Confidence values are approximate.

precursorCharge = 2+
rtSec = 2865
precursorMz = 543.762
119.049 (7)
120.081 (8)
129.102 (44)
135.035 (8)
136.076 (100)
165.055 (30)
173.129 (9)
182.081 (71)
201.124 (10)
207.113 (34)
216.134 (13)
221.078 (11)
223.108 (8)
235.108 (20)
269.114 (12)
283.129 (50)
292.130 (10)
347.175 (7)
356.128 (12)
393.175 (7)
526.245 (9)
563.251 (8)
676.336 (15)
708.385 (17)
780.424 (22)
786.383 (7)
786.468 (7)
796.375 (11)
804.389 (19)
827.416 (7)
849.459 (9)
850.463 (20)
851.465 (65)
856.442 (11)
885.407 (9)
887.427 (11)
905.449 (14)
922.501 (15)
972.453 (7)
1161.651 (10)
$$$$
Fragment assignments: 136.076 imm(Y); 182.081 y1; 216.134 b2; 283.129 y2; 347.175 b3; 393.175 y3-H2O; 563.251 b5; 676.336 b6; 786.383 b7-H2O; 804.389 b7; 887.427 b8-H2O; 905.449 b8
First choice: SKMSELQTY
Match probability: 99%
Mods: none
Molecular formula: C46H75N11O17S
Monoisotopic mass: 1085.5063 Da
Matched intensity: 42%
Taxon: Homo sapiens
Observed mass: 1085.509 Da
Residues the ladder does not order: S1-K2, S4-E5

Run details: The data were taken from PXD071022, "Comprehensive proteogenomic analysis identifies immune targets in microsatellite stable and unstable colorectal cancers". Source species: Homo sapiens. Sample details: material: primary tumor tissue (colon); clinical group: colorectal adenocarcinoma; extract: HLA class I peptides (W6/32 immunoprecipitation). These are peptides measured without any protease digest. Measurements were performed with Orbitrap Ascend as the instrument.